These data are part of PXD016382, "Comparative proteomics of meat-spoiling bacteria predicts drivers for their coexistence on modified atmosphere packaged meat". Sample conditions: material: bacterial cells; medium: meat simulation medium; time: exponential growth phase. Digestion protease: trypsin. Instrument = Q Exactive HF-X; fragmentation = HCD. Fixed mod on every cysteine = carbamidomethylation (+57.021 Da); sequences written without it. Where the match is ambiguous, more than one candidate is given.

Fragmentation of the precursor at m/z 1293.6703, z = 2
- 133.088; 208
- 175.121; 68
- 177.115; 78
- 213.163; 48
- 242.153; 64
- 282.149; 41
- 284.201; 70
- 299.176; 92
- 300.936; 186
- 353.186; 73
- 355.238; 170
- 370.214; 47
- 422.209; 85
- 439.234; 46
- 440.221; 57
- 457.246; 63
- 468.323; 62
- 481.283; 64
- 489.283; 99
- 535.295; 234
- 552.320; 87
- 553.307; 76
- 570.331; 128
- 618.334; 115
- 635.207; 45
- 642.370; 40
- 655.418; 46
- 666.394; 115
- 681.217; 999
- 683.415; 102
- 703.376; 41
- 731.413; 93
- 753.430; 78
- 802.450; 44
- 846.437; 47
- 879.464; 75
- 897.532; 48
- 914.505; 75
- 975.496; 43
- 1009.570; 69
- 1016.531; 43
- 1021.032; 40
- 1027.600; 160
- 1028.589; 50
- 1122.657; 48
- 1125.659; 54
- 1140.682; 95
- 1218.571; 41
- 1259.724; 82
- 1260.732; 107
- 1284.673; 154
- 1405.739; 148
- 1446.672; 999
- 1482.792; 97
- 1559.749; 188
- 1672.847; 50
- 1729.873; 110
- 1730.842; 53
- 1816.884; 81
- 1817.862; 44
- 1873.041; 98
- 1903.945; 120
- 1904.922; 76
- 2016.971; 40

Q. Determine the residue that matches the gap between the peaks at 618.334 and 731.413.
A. Taking the difference yields 113.079, in agreement with leucine or isoleucine (L/I), residue mass 113.084.

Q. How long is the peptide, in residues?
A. It contains 24 residues.

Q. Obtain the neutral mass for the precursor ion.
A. 2585.326 Da, found by subtracting 1.00728 from the m/z and multiplying the difference by 2.

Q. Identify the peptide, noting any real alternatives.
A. QGIASLISSGLLPMNEEDIESNLR, 99%

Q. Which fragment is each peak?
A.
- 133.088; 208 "?"
- 175.121; 68 "y1"
- 177.115; 78 "?"
- 213.163; 48 "?"
- 242.153; 64 "int GIA"
- 282.149; 41 "b3-NH3"
- 284.201; 70 "int GLL"
- 299.176; 92 "b3"
- 300.936; 186 "?"
- 353.186; 73 "b4-NH3"
- 355.238; 170 "?"
- 370.214; 47 "b4"
- 422.209; 85 "?"
- 439.234; 46 "b5-H2O"
- 440.221; 57 "b5-NH3"
- 457.246; 63 "b5"
- 468.323; 62 "?"
- 481.283; 64 "?"
- 489.283; 99 "y4"
- 535.295; 234 "?"
- 552.320; 87 "b6-H2O"
- 553.307; 76 "b6-NH3"
- 570.331; 128 "b6"
- 618.334; 115 "y5"
- 635.207; 45 "?"
- 642.370; 40 "?"
- 655.418; 46 "a7"
- 666.394; 115 "b7-NH3"
- 681.217; 999 "?"
- 683.415; 102 "b7"
- 703.376; 41 "?"
- 731.413; 93 "y6"
- 753.430; 78 "b8-NH3"
- 802.450; 44 "?"
- 846.437; 47 "y7"
- 879.464; 75 "?"
- 897.532; 48 "?"
- 914.505; 75 "b10"
- 975.496; 43 "y8"
- 1009.570; 69 "b11-H2O"
- 1016.531; 43 "?"
- 1021.032; 40 "?"
- 1027.600; 160 "b11"
- 1028.589; 50 "?"
- 1122.657; 48 "b12-H2O"
- 1125.659; 54 "?"
- 1140.682; 95 "b12"
- 1218.571; 41 "y10"
- 1259.724; 82 "?"
- 1260.732; 107 "?"
- 1284.673; 154 "precursor-H2O++"
- 1405.739; 148 "?"
- 1446.672; 999 "y12"
- 1482.792; 97 "b15"
- 1559.749; 188 "y13"
- 1672.847; 50 "y14"
- 1729.873; 110 "y15"
- 1730.842; 53 "?"
- 1816.884; 81 "y16"
- 1817.862; 44 "?"
- 1873.041; 98 "?"
- 1903.945; 120 "y17"
- 1904.922; 76 "?"
- 2016.971; 40 "y18"